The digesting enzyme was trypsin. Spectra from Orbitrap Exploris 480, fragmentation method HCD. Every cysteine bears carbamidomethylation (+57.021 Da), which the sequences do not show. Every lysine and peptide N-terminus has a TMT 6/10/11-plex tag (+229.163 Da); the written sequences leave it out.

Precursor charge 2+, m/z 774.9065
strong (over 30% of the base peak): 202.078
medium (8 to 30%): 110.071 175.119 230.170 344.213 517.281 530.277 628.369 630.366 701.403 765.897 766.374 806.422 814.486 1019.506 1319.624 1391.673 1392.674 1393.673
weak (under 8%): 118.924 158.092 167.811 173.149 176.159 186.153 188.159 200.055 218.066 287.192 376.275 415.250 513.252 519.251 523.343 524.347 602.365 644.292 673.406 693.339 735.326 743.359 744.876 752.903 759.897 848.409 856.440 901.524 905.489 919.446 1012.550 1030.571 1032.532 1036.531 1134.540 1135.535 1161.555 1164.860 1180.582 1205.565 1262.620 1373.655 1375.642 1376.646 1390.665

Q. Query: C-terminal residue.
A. Arginine, symbol R.

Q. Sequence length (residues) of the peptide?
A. The peptide has 12 residues.

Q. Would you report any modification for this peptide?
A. No reportable modification.

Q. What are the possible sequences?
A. GTELAISESQER (high, 99%)

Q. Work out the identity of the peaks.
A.
| m/z | ion |
|---|---|
| 230.17 | intact tag |
| 175.12 | y1 |
| 765.90 | precursor-H2O^2+ |
| 701.40 | b5 |
| 814.49 | b6 |
| 517.28 | b3 |
| 630.37 | b4 |
| 519.25 | y4 |
| 919.45 | y8 |
| 1032.53 | y9 |
| 848.41 | y7 |
| 901.52 | b7 |
| 287.19 | b1 |
| 735.33 | y6 |
| 158.09 | y1-NH3 |
| 1262.62 | y11 |
| 673.41 | a5 |
| 1012.55 | b8-H2O |

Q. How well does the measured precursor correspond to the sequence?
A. The calculated m/z equals 774.9070; accordingly, the error equals -0.6 ppm.

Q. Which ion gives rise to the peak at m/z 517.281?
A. That's b3 at m/z 517.281, in other words the first 3 residues (GTE), charge 1+.

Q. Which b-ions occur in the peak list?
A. b1, b3, b4, b5, b6 and b7.